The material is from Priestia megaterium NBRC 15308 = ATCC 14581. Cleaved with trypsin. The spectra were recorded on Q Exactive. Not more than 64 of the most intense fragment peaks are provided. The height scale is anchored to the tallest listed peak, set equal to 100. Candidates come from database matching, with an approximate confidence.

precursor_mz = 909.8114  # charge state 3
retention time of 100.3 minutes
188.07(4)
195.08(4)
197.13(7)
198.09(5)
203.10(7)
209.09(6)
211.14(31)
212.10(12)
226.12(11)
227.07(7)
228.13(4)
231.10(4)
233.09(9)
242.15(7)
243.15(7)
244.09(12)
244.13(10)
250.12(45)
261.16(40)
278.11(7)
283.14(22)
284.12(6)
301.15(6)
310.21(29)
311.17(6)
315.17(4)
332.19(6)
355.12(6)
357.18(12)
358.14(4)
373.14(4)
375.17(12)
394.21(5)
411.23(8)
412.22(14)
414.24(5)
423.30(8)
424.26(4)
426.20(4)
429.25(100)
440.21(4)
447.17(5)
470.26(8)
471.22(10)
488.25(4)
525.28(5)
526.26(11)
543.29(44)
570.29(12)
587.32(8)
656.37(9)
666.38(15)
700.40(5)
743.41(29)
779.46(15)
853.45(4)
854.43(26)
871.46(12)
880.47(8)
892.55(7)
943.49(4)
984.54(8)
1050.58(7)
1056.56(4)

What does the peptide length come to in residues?
25 residues long.

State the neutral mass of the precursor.
2726.412 Da, the result of (m/z minus 1.00728) times 3.

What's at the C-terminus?
Lysine, written K.

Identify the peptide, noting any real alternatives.
- NYPLVIGGELITTEDQIQSINPANK (very strong)

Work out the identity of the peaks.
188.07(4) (unassigned)
195.08(4) (unassigned)
197.13(7) (unassigned)
198.09(5) (unassigned)
203.10(7) (int TT)
209.09(6) (unassigned)
211.14(31) (int PL)
212.10(12) (int NP)
226.12(11) (unassigned)
227.07(7) (unassigned)
228.13(4) (int IN)
231.10(4) (int TE)
233.09(9) (unassigned)
242.15(7) (int QI)
243.15(7) (y2-H2O)
244.09(12) (int DQ)
244.13(10) (y2-NH3)
250.12(45) (a2)
261.16(40) (y2)
278.11(7) (b2)
283.14(22) (int NPA)
284.12(6) (unassigned)
301.15(6) (unassigned)
310.21(29) (int PLV)
311.17(6) (unassigned)
315.17(4) (y3-NH3)
332.19(6) (y3)
355.12(6) (int EDQ-H2O)
357.18(12) (int DQI)
358.14(4) (b3-NH3)
373.14(4) (int EDQ)
375.17(12) (b3)
394.21(5) (unassigned)
411.23(8) (y4-H2O)
412.22(14) (y4-NH3)
414.24(5) (unassigned)
423.30(8) (int PLVI)
424.26(4) (unassigned)
426.20(4) (unassigned)
429.25(100) (y4)
440.21(4) (unassigned)
447.17(5) (int TTED)
470.26(8) (unassigned)
471.22(10) (b4-NH3)
488.25(4) (b4)
525.28(5) (unassigned)
526.26(11) (y5-NH3)
543.29(44) (y5)
570.29(12) (b5-NH3)
587.32(8) (b5)
656.37(9) (y6)
666.38(15) (unassigned)
700.40(5) (b6)
743.41(29) (y7)
779.46(15) (unassigned)
853.45(4) (y8-H2O)
854.43(26) (y8-NH3)
871.46(12) (y8)
880.47(8) (unassigned)
892.55(7) (unassigned)
943.49(4) (b9)
984.54(8) (y9)
1050.58(7) (unassigned)
1056.56(4) (b10)